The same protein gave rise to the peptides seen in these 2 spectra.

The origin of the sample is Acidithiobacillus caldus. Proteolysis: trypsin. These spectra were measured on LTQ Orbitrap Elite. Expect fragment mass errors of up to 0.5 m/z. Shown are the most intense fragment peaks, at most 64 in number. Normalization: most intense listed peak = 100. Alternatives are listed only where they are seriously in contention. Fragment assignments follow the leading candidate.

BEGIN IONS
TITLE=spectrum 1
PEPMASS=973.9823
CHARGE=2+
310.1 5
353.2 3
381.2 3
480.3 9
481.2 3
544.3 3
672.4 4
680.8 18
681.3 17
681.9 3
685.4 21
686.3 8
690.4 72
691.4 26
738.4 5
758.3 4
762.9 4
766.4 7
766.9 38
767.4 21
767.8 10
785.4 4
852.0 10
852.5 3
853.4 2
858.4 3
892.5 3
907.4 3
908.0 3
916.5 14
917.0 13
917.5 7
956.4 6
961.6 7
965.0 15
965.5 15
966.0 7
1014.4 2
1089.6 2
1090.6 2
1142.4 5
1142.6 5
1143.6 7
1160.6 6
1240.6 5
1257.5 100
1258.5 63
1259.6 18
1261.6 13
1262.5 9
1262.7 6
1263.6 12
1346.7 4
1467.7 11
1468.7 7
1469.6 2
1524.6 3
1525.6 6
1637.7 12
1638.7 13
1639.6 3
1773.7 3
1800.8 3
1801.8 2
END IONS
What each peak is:
| m/z | ion |
|---|---|
| 310.1 | y2+ +YK |
| 480.3 | y4+ +GI |
| 690.4 | y6+ +PI |
| 961.6 | y8+ +RD |
| 1089.6 | y9+ +Q |
| 1160.6 | y10+ +A |
| 1346.7 | y11+ +W |
| 852.0 | y14++ +VEQ |
| 916.5 | y15++ +E |
| 858.4 | b7+ |
| 1142.4 | b9+ +QR |
| 1257.5 | b10+ +D |
| 1467.7 | b12+ +PI |
| 1524.6 | b13+ +G |
| 762.9 | b13++ |
| 1637.7 | b14+ +I |
| 1800.8 | b15+ +Y |
| 672.4 | y6-H2O+ |
| 1143.6 | y10-NH3+ |
| 907.4 | y15-H2O++ |
| 1240.6 | b10-NH3+ |
| 965.0 | precursor-H2O++ |
| 691.4 | y6+ isotope |
| 1258.5 | b10+ isotope |
| 1468.7 | b12+ isotope |
| 1638.7 | b14+ isotope |
| 1801.8 | b15+ isotope |
Leading candidate: DEVEQWAQRDPIGIYK
Conf.: very strong, 99%

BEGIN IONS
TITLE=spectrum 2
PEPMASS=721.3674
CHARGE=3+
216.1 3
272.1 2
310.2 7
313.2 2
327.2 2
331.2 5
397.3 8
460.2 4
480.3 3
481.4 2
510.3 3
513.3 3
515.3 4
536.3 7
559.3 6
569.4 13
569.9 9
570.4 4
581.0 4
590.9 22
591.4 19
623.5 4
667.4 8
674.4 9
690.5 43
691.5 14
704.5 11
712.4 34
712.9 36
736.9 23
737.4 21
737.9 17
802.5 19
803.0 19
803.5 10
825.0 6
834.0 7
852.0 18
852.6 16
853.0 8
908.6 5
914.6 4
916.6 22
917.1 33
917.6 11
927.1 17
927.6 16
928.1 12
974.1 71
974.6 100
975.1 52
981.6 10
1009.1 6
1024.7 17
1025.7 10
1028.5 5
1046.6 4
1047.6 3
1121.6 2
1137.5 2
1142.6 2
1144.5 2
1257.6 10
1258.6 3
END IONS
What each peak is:
| m/z | ion |
|---|---|
| 310.2 | y2+ +YK |
| 480.3 | y4+ +GI |
| 690.5 | y6+ +PI |
| 802.5 | y13++ |
| 852.0 | y14++ +V |
| 916.6 | y15++ +E |
| 974.1 | y16++ +D |
| 216.1 | b2+ +SK |
| 331.2 | b3+ +D |
| 460.2 | b4+ +E |
| 559.3 | b5+ +V |
| 736.9 | b12++ |
| 927.1 | b16++ |
| 536.3 | y9-H2O++ |
| 313.2 | b3-H2O+ |
| 691.5 | y6+ isotope |
Leading candidate: SKDEVEQWAQRDPIGIYK
Conf.: very strong, 99%

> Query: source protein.
Pyruvate dehydrogenase E1 component subunit alpha (pdhA, A0A1E7YTB1).

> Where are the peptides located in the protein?
SKDEVEQWAQRDPIGIYK (252-269), DEVEQWAQRDPIGIYK (254-269).

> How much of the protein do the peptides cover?
18/328 residues (5%).